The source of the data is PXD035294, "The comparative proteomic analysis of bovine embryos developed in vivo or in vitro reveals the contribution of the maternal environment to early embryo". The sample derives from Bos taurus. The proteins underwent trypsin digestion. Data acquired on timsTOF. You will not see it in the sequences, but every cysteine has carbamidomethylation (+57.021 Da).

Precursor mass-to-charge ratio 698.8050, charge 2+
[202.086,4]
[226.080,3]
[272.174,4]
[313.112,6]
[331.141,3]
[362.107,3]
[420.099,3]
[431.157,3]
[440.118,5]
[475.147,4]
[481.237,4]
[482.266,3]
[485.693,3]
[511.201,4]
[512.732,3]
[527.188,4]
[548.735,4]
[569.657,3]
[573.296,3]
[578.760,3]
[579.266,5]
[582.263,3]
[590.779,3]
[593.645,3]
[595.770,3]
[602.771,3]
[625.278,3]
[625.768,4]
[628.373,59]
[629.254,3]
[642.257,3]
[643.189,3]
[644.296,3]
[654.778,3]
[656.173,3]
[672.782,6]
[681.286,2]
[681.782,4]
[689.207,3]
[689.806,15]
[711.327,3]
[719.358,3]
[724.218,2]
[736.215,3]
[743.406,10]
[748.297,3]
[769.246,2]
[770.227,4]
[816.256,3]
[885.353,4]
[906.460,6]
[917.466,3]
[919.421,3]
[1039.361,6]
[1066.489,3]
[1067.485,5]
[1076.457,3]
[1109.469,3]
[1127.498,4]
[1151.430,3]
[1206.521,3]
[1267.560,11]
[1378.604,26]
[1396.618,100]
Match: ESNCYDPERVK
Assignment confidence: 0.99
Elemental formula: C57H89N17O22S
Monoisotopic mass: 1395.6089 Da
Precursor mass error: -9.6 ppm
Explained intensity: 32%
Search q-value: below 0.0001
Protein match: Clathrin heavy chain 1 (CLTC, P49951)
Order taken from the database: P7-R9, V10-K11
Assignments:
- 313.11: b3-18
- 362.11: internal SNC
- 482.27: internal PERV
- 582.26: y9-17(2+)
- 590.78: y9(2+)
- 625.28: y10-18(2+)
- 625.77: y10-17(2+)
- 628.37: y5
- 689.81: parent-18(2+)
- 743.41: y6
- 769.25: b6
- 906.46: y7
- 1066.49: y8
- 1151.43: b9
- 1267.56: y10